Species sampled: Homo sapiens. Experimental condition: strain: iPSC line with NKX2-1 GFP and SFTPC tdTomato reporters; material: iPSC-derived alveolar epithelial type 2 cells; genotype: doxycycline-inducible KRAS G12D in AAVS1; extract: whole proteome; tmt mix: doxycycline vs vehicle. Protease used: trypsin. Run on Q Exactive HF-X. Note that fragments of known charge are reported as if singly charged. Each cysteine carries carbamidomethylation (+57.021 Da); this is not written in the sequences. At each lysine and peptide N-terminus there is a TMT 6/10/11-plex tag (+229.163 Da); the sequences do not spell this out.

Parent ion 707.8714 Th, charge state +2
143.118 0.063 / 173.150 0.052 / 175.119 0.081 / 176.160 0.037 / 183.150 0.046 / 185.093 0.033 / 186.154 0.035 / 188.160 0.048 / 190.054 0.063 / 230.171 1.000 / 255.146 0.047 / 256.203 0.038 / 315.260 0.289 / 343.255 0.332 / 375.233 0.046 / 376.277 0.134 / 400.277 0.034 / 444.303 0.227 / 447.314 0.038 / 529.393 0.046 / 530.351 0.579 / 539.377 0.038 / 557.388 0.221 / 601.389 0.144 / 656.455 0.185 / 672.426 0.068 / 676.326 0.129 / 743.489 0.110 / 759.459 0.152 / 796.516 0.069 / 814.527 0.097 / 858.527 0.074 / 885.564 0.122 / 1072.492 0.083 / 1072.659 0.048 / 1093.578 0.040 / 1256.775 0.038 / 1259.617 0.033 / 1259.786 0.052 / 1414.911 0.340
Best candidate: LPSPDCPFPR - 90%
Modified residues: only the fixed ones | Formula: C61[13C]4H100N15[15N]O17S | Calculated mass: 1413.7278 Da | Precursor error: +0.3 ppm | Species: Homo sapiens | Observed mass: 1413.728 Da | Residues the ladder does not order: P2-D5, C6-P9
Labelled peaks: y1 = 175.119, tag ion = 230.171, y2-NH3 = 255.146, a1 = 315.260, b1 = 343.255, y5 = 676.326, y9 = 1072.492